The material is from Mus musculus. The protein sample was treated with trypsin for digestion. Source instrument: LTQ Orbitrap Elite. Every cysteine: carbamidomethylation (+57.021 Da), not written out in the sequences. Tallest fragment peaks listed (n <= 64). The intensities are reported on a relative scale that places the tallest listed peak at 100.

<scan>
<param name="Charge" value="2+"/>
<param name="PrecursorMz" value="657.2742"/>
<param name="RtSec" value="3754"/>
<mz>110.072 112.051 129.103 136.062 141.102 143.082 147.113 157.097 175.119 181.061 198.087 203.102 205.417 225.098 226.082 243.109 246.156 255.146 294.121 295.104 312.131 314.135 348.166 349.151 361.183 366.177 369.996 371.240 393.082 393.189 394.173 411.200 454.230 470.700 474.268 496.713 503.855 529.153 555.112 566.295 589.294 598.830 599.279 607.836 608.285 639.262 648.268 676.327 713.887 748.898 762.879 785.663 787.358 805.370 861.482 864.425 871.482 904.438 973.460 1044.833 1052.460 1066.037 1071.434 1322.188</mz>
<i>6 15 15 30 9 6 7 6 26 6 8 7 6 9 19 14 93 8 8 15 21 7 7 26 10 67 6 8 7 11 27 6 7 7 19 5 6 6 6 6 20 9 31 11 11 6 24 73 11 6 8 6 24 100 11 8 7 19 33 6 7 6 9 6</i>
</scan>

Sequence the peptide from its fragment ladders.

The 2+ precursor at m/z 657.2742 corresponds to a neutral mass of 1312.534 Da.

Beginning at water plus a proton (19.018), read the y ions from the C-terminus:
y1 175.119: +156.101 = R
y2 246.156: +71.037 = A
y3 361.183: +115.027 = D
y4 474.268: +113.085 = L/I
y5 589.294: +115.026 = D
y6 676.327: +87.033 = S
y7 805.370: +129.043 = E
y8 904.438: +99.068 = V
y9 1071.434: +166.996 = S(+79.97)
End of the y ladder to MH+: 242.11 = maybe E + L/I, or N + Q; order not shown

The steps fix <242.11>S[Phospho]VESDLDAR, where a mass stands for residues that they leave open. Leu and Ile weigh the same, so both are written L.

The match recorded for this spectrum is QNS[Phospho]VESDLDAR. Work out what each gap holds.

242.11: QN, 242.102 by calculation
Peptide mass: 1312.530 Da (calculated).

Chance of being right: 99%
Fragment matches:
m/z 175.119: y1
m/z 225.098: b2-H2O
m/z 226.082: b2-NH3
m/z 243.109: b2
m/z 246.156: y2
m/z 312.131: b3-H3PO4
m/z 361.183: y3
m/z 393.082: b3-NH3
m/z 411.200: b4-H3PO4
m/z 474.268: y4
m/z 589.294: y5
m/z 608.285: parent-H3PO4^2
m/z 648.268: parent-H2O^2
m/z 676.327: y6
m/z 787.358: y7-H2O
m/z 805.370: y7
m/z 904.438: y8
m/z 973.460: y9-H3PO4
m/z 1071.434: y9